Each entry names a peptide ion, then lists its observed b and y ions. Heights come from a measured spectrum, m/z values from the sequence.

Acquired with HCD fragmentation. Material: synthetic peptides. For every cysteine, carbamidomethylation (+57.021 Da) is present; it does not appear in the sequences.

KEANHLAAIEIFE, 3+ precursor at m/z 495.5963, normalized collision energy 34
148.060 ... 93 y1
258.145 ... 1 b2
290.646 ... 3 b5++
295.129 ... 54 y2
347.188 ... 6 b6++
382.706 ... 24 b7++
418.225 ... 72 b8++
474.767 ... 43 b9++
539.288 ... 100 b10++
580.284 ... 6 b5
595.830 ... 10 b11++
669.364 ... 1 b12++
693.368 ... 7 b6
764.405 ... 8 b7
835.442 ... 16 b8
948.526 ... 8 b9
1077.569 ... 25 b10
1190.653 ... 3 b11

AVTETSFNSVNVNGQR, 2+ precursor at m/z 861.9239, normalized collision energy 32
171.113 ... 33 b2
175.119 ... 14 y1
272.160 ... 18 b3
303.178 ... 5 y2
360.199 ... 21 y3
401.203 ... 6 b4
474.242 ... 52 y4
502.251 ... 6 b5
573.310 ... 21 y5
589.283 ... 3 b6
687.353 ... 82 y6
736.351 ... 3 b7
786.422 ... 35 y7
873.454 ... 58 y8
987.497 ... 100 y9
1134.565 ... 68 y10
1221.597 ... 97 y11
1322.645 ... 60 y12
1451.687 ... 19 y13
1552.735 ... 16 y14

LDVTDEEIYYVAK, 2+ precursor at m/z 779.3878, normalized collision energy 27
147.113 ... 36 y1
218.150 ... 32 y2
229.118 ... 100 b2
317.218 ... 23 y3
328.187 ... 30 b3
429.234 ... 23 b4
480.282 ... 27 y4
643.345 ... 31 y5
665.332 ... 9 y11++
756.429 ... 19 y6
885.472 ... 26 y7
1014.514 ... 21 y8
1129.541 ... 45 y9
1230.589 ... 65 y10
1329.657 ... 19 y11

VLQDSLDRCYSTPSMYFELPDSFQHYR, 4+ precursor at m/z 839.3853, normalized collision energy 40
175.119 ... 32 y1
213.160 ... 24 b2
238.124 ... 3 y3++
338.182 ... 14 y2
341.218 ... 6 b3
419.204 ... 9 y6++
475.241 ... 20 y3
525.244 ... 18 y8++
603.300 ... 15 y4
750.368 ... 10 y5
837.400 ... 56 y6
952.427 ... 17 y7
1032.464 ... 13 b17++
1049.480 ... 100 y8
1162.564 ... 14 y9
1291.607 ... 12 y10
1438.663 ... 9 b12
1438.675 ... 9 y11
1440.646 ... 6 b24++

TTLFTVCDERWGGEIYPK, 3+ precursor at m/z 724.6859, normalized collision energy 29
147.113 ... 18 y1
203.103 ... 32 b2
244.166 ... 77 y2
316.187 ... 7 b3
407.229 ... 14 y3
617.814 ... 13 y10++
649.356 ... 16 y5
675.328 ... 10 y11++
706.377 ... 18 y6
755.343 ... 32 y12++
763.398 ... 5 y7
804.877 ... 33 y13++
855.401 ... 90 y14++
928.935 ... 100 y15++
949.478 ... 6 y8
985.477 ... 74 y16++

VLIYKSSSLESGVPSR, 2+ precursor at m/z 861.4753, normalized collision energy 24
175.119 ... 16 y1
213.160 ... 31 b2
326.244 ... 35 b3
359.204 ... 60 y3
489.307 ... 10 b4
515.294 ... 8 y5
602.326 ... 22 y6
617.325 ... 18 y12++
617.402 ... 10 b5
698.857 ... 55 y13++
731.368 ... 16 y7
755.399 ... 57 y14++
811.941 ... 16 y15++
844.452 ... 18 y8
878.498 ... 5 b8
931.484 ... 19 y9
1018.516 ... 32 y10
1105.548 ... 100 y11
1120.625 ... 11 b10
1207.657 ... 7 b11
1233.643 ... 45 y12
1363.747 ... 39 b13
1396.707 ... 34 y13
1509.791 ... 8 y14

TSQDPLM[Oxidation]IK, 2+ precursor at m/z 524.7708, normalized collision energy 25
147.113 ... 8 y1
189.087 ... 41 b2
260.197 ... 13 y2
309.188 ... 13 y5++
317.146 ... 5 b3
366.702 ... 1 y6++
407.232 ... 9 y3
430.731 ... 59 y7++
432.173 ... 29 b4
474.247 ... 24 y8++
520.316 ... 4 y4
529.225 ... 1 b5
617.369 ... 100 y5
642.309 ... 2 b6
732.396 ... 67 y6
789.345 ... 4 b7
860.455 ... 43 y7
902.429 ... 3 b8
947.487 ... 7 y8

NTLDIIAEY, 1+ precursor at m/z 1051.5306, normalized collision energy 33
182.081 ... 2 y1
216.098 ... 26 b2
329.182 ... 13 b3
444.209 ... 100 b4
495.245 ... 3 y4
557.293 ... 30 b5
670.377 ... 5 b6
741.414 ... 3 b7

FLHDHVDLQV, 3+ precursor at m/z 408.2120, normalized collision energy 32
118.086 ... 39 y1
261.160 ... 8 b2
325.656 ... 9 b5++
375.190 ... 7 b6++
398.219 ... 10 b3
432.704 ... 100 b7++
513.246 ... 11 b4
650.305 ... 25 b5
749.373 ... 10 b6
864.400 ... 47 b7

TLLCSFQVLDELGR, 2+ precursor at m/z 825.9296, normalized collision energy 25
175.119 ... 5 y1
215.139 ... 100 b2
232.140 ... 33 y2
328.223 ... 43 b3
345.224 ... 17 y3
465.256 ... 1 y8++
474.267 ... 21 y4
488.254 ... 19 b4
538.790 ... 1 y9++
575.286 ... 7 b5
582.306 ... 1 y10++
589.294 ... 49 y5
662.322 ... 33 y11++
702.378 ... 73 y6
718.864 ... 79 y12++
722.354 ... 7 b6
775.406 ... 4 y13++
801.446 ... 51 y7
850.413 ... 10 b7
929.505 ... 47 y8
949.481 ... 15 b8
1062.565 ... 6 b9
1076.573 ... 38 y9
1163.605 ... 72 y10
1177.592 ... 3 b10
1306.635 ... 6 b11
1323.636 ... 63 y11
1419.719 ... 3 b12
1436.720 ... 25 y12
1476.740 ... 1 b13
1549.804 ... 1 y13

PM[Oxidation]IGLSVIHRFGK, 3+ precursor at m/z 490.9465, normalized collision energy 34
147.113 ... 51 y1
204.134 ... 15 y2
245.095 ... 63 b2
322.685 ... 31 y5++
351.203 ... 20 y3
358.180 ... 16 b3
379.227 ... 24 y6++
415.201 ... 11 b4
428.761 ... 7 y7++
472.277 ... 11 y8++
507.304 ... 34 y4
528.285 ... 20 b5
557.330 ... 44 y10++
613.872 ... 25 y11++
615.317 ... 25 b6
644.363 ... 100 y5
687.390 ... 18 y12++
714.385 ... 12 b7
757.447 ... 64 y6
856.515 ... 20 y7
943.547 ... 16 y8

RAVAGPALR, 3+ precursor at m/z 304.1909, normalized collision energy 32
175.119 ... 100 y1
228.146 ... 26 b2
228.650 ... 18 y4++
288.203 ... 25 y2
327.214 ... 76 b3
342.214 ... 6 y7++
359.240 ... 73 y3
398.251 ... 24 b4
455.272 ... 41 b5
456.293 ... 34 y4
513.314 ... 18 y5

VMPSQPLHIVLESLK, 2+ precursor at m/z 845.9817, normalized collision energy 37
147.113 ... 85 y1
231.116 ... 19 b2
260.197 ... 38 y2
347.229 ... 27 y3
469.787 ... 6 y8++
476.271 ... 9 y4
574.856 ... 19 y10++
589.356 ... 32 y5
688.424 ... 53 y6
730.927 ... 41 y13++
801.508 ... 31 y7
938.567 ... 39 y8
1051.651 ... 8 y9
1148.704 ... 100 y10
1363.794 ... 7 y12
1460.847 ... 11 y13